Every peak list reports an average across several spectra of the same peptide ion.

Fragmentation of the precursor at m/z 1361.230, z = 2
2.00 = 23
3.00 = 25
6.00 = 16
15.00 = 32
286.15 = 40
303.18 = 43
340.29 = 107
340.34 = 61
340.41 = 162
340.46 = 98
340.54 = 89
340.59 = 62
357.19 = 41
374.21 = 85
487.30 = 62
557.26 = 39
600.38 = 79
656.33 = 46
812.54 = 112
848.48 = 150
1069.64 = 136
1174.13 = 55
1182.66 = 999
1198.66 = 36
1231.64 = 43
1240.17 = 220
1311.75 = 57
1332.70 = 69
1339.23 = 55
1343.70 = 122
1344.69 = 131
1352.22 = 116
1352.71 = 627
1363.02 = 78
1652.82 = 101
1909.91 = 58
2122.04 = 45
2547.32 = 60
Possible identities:
- LEDAQVQLENNRLEQELVLLAQR (prob. 0.99)
Modified residues: none
Elemental formula: C116H197N35O40
Theoretical neutral mass: 2720.4457 Da
Explained intensity: 74%
Protein: Endoribonuclease YicC (yicC, P23839)
Position in protein: 189-211
Species: Escherichia coli
Residues whose order the peaks leave open: L1-E2, A4-Q5, Q7-E9, N10-R12, Q15-E16, L17-V18
Peak annotations: 303.18 [y2], 374.21 [y3], 487.30 [y4], 600.38 [y5], 812.54 [y7], 1069.64 [y9], 1198.66 [y10], 1311.75 [y11], 848.48 [y14^2], 1182.66 [y20^2], 1240.17 [y21^2], 557.26 [b5], 656.33 [b6], 1652.82 [b14], 1909.91 [b16], 2122.04 [b18], 2547.32 [b22], 286.15 [y2-NH3], 357.19 [y3-NH3], 1174.13 [y20-NH3^2], 1231.64 [y21-NH3^2], 1352.22 [precursor-H2O^2], 1352.71 [precursor-NH3^2]

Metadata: The sample comes from Escherichia coli. Fragmentation was done with HCD.